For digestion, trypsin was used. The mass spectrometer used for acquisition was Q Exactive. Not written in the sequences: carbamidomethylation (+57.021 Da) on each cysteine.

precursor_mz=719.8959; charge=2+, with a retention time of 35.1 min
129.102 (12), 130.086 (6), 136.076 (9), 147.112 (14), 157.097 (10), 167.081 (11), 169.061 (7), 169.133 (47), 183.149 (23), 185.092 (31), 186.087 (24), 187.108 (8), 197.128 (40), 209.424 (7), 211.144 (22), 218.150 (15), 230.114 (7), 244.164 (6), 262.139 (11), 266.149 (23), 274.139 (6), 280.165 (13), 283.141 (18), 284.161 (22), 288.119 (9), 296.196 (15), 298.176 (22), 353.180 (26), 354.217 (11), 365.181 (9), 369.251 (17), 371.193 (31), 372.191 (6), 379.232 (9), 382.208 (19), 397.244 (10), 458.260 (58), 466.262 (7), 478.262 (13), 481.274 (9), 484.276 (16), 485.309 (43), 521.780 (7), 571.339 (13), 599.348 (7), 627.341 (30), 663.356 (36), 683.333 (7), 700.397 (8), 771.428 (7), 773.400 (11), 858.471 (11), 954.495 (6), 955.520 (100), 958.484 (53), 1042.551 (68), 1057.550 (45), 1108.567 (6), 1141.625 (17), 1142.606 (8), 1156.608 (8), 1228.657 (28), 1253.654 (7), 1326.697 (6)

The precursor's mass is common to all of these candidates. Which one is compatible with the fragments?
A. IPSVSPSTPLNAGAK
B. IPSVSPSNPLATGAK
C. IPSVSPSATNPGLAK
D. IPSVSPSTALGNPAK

C - IPSVSPSATNPGLAK.

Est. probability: 99%
Peak annotations:
y1-18	129.10
y1-17	130.09
y1	147.11
int PS-28	157.10
int PS-18	167.08
a2	183.15
int PS	185.09
int SV	187.11
b2	211.14
y2	218.15
int PSV-18	266.15
int SVS	274.14
b3-18	280.17
int PSV	284.16
b3	298.18
a4	369.25
int PSVS	371.19
b4-18	379.23
b4	397.24
b5-18	466.26
y10(2+)	478.26
b5	484.28
y5	485.31
y11(2+)	521.78
y6	599.35
y14(2+)	663.36
y7	700.40
y8	771.43
y9	858.47
b10	954.50
y10	955.52
y11	1042.55
b12	1108.57
y12	1141.63
y13	1228.66
Likely co-fragmented peptide: ANPVVGQSDLPVDK, 2+, precursor 719.88. Ions: b2 186.09, y2 262.14, b3 283.14, b4 382.21, y4 458.26, b5 481.27, y7 773.40, y9 958.48, y10 1057.55